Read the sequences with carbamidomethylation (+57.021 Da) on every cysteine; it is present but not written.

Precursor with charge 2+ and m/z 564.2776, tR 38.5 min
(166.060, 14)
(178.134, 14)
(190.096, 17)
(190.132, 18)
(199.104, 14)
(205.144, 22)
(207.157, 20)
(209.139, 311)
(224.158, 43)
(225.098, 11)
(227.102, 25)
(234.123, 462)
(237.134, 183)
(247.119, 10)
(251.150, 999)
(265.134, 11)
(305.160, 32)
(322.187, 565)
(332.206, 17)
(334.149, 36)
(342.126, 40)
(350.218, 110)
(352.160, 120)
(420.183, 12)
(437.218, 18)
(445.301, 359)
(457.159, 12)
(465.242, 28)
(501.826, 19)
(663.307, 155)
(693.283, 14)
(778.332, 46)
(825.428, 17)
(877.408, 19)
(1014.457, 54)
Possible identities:
1. LHVDNASESR [highly likely, 90%]
Mods: none
Molecular formula: C45H74N16O18
Calculated mass: 1126.5367 Da
Precursor error: +3.5 ppm
Explained intensity: 40%
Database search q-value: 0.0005
Observed mass: 1126.541 Da
Residues whose order the peaks leave open: N5-R10
Matched peaks: y6 (663.307) | y7 (778.332) | y8 (877.408) | y9 (1014.457) | b2 (251.150) | b3 (350.218) | b4 (465.242) | b3-18 (332.206) | int. HVD (352.160)

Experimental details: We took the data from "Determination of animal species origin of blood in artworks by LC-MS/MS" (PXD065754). Sample details: extract: tryptic peptide digest. The protein sample was treated with trypsin for digestion. The mass spectrometer used for acquisition was timsTOF HT.